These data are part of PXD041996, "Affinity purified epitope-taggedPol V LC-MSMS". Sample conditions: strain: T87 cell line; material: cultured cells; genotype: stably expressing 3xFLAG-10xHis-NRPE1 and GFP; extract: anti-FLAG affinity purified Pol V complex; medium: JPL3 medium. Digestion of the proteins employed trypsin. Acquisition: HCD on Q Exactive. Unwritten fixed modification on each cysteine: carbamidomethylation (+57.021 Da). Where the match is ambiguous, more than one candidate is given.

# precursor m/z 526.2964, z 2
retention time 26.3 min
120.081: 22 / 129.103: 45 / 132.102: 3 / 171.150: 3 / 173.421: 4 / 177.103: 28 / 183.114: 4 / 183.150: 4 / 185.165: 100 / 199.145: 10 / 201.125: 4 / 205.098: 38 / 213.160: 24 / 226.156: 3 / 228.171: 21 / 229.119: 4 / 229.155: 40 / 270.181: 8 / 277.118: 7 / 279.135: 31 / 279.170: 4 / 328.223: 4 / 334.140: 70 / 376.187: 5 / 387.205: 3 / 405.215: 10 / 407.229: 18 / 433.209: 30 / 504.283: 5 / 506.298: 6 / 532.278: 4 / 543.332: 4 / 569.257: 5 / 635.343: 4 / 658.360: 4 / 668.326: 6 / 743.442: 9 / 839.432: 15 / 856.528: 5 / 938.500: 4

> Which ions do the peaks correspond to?
279.135: y2 +PY, 407.229: y3 +K, 506.298: y4 +V, 635.343: y5 +E, 839.432: y7 +GF, 938.500: y8 +V, 213.160: b2 +IV, 270.181: b3 +G, 185.165: a2, 334.140: internal GFE, 376.187: internal FEV, 433.209: internal VGFE, 504.283: internal FEVK, 120.081: immonium F

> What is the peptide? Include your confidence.
IVGFEVKPY
Confidence in the match: 99%

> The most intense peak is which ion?
The ion a2 gives the peak at m/z 185.165; it corresponds to the first 2 residues (IV), charge 1+, minus CO.

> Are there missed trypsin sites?
None present.

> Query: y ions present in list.
y2, y3, y4, y5, y7 and y8.

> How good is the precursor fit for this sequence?
Calculated m/z: 526.2948; error: +3.1 ppm.